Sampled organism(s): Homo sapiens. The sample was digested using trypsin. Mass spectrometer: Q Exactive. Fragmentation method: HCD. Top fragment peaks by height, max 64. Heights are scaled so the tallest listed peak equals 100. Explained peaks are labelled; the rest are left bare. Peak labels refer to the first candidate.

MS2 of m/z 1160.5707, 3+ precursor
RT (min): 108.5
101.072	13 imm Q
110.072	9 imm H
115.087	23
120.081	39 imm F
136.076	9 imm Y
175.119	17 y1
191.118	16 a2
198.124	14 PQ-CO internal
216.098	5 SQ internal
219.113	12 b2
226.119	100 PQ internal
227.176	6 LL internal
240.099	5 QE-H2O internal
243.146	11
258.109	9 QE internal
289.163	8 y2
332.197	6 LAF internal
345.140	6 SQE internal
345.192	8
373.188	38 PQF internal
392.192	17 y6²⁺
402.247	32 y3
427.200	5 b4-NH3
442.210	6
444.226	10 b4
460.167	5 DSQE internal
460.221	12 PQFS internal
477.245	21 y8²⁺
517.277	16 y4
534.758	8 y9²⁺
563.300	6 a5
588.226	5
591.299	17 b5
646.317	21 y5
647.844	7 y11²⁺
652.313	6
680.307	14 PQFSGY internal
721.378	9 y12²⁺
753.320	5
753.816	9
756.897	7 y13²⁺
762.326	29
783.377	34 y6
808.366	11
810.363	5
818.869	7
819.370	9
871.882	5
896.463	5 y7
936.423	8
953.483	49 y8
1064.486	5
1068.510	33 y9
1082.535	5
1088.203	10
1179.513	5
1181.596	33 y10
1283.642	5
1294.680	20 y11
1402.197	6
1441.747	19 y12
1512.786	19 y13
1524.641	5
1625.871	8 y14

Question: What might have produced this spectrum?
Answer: FAPQFSGYQQQDSQELLAFLLDGLHEDLNR 0.99